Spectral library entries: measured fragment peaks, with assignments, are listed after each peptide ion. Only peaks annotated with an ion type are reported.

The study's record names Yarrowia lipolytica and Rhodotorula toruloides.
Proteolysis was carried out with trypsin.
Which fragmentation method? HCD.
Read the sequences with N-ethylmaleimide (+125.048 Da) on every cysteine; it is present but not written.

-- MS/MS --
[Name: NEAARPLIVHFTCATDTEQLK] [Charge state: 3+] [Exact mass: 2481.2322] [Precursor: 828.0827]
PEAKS
(110.070, 42) <Imm-H>
(147.111, 10) <y1>
(260.196, 10) <y2>
(542.261, 9) <b5>
(551.310, 66) <b10++>
(618.342, 17) <y5>
(624.844, 27) <b11++>
(675.366, 19) <b12++>
(759.846, 31) <y12++>
(789.387, 14) <b13++>
(822.076, 59) <precursor-H2O+++>
(824.912, 10) <b14++>
(834.416, 12) <y7>
(865.487, 34) <b8>
(905.457, 12) <y8>
(932.951, 30) <b16++>
(936.559, 13) <a9>
(964.552, 100) <b9>
(970.990, 9) <y16++>
(974.466, 16) <b17-H2O++>
(983.474, 15) <b17++>
(1047.995, 25) <b18++>
(1101.603, 17) <b10>
(1112.021, 35) <b19++>
(1133.508, 30) <y9>
(1168.573, 20) <b20++>
(1234.555, 70) <y10>
(1381.626, 44) <y11>
(1518.666, 11) <y12>
Certainty: very high, 99%